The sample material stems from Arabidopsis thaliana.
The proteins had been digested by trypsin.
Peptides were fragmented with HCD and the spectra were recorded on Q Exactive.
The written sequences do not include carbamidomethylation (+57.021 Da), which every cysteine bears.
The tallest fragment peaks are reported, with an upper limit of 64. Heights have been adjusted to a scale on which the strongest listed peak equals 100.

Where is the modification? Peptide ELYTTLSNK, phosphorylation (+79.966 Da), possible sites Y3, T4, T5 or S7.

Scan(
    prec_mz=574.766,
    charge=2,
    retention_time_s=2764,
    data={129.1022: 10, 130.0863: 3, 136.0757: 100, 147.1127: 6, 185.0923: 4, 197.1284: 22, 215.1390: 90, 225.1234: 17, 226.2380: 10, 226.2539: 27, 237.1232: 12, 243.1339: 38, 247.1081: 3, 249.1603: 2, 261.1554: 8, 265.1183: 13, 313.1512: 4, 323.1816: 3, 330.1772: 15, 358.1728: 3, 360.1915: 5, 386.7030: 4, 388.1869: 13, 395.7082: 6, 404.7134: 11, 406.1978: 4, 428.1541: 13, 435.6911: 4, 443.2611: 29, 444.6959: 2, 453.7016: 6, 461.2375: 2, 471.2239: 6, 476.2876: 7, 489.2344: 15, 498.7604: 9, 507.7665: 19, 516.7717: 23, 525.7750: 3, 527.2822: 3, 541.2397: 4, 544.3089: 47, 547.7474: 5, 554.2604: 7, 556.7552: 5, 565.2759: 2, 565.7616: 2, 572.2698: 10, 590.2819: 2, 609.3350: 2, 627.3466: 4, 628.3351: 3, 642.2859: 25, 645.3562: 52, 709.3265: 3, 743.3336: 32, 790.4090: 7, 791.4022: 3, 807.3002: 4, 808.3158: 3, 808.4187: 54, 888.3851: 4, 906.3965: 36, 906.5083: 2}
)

The modified site is S7, giving ELYTTLS(ph)NK. The observation of y3 at 428.1541 and y4 at 541.2397 is consistent with S7 and inconsistent with T5. There is a fit between y3 at 428.1541, y4 at 541.2397 and y5 at 642.2859 and S7, and none between y3 at 428.1541, y4 at 541.2397 and y5 at 642.2859 and T4. y3 at 428.1541, y5 at 642.2859 and y6 at 743.3336 can be matched with the modification on S7, but not with it on Y3.

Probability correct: 0.99
Fragment matches: 129.1022 -> y1-H2O | 130.0863 -> y1-NH3 | 136.0757 -> Imm-Y | 147.1127 -> y1 | 215.1390 -> a2 | 225.1234 -> b2-H2O | 237.1232 -> int. YT-CO | 243.1339 -> b2 | 247.1081 -> int. YT-H2O | 261.1554 -> y2 | 265.1183 -> int. YT | 323.1816 -> y6-H3PO4^2 | 330.1772 -> y3-H3PO4 | 388.1869 -> b3-H2O | 404.7134 -> y7-H3PO4^2 | 406.1978 -> b3 | 428.1541 -> y3 | 443.2611 -> y4-H3PO4 | 444.6959 -> y7-H2O^2 | 453.7016 -> y7^2 | 489.2344 -> b4-H2O | 525.7750 -> prec-H3PO4^2 | 541.2397 -> y4 | 544.3089 -> y5-H3PO4 | 565.7616 -> prec-H2O^2 | 590.2819 -> b5-H2O | 642.2859 -> y5 | 645.3562 -> y6-H3PO4 | 743.3336 -> y6 | 808.4187 -> y7-H3PO4 | 906.3965 -> y7